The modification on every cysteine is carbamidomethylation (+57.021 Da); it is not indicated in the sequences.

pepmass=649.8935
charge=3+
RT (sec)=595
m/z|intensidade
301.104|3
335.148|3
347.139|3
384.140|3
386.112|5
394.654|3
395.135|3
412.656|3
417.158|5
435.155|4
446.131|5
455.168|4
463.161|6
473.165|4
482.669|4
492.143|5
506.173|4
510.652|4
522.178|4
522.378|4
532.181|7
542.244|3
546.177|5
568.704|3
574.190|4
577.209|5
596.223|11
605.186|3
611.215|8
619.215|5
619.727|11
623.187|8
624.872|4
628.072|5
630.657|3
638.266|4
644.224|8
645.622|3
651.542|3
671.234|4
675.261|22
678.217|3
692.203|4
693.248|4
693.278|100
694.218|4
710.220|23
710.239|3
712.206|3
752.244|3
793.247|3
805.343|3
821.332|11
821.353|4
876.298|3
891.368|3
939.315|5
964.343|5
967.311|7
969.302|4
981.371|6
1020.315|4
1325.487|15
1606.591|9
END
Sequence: TNSCCSPCCQPTCCR
Posterior probability: 0.99
Molecular formula: C69H114N26O28S6
Matched intensity: 61%
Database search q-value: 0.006
Observed mass: 1946.659 Da
Peak assignments: 335.148: y2 | 347.139: y5 2+ | 446.131: b4-NH3 | 463.161: b4 | 482.669: y7-NH3 2+ | 546.177: internal PCCQ | 596.223: y4 | 605.186: b5-H2O | 611.215: y9-NH3 2+ | 619.727: y9 2+ | 623.187: b5 | 644.224: precursor-NH3 3+ | 675.261: y5-H2O | 692.203: b6-H2O | 693.278: y5 | 710.220: b6 | 821.332: y6 | 964.343: y7-NH3 | 967.311: b8 | 981.371: y7 | 1325.487: y10

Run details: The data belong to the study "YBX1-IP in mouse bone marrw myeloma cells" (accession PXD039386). Sample: Mus musculus. Experimental condition: material: bone marrow myeloma cells; treatment: immunoprecipitation with anti-YBX1 antibody; extract: YBX1 immunoprecipitate, in-gel trypsin digest. Proteolysis: trypsin. Note that the data were acquired on Q Exactive HF with CID fragmentation.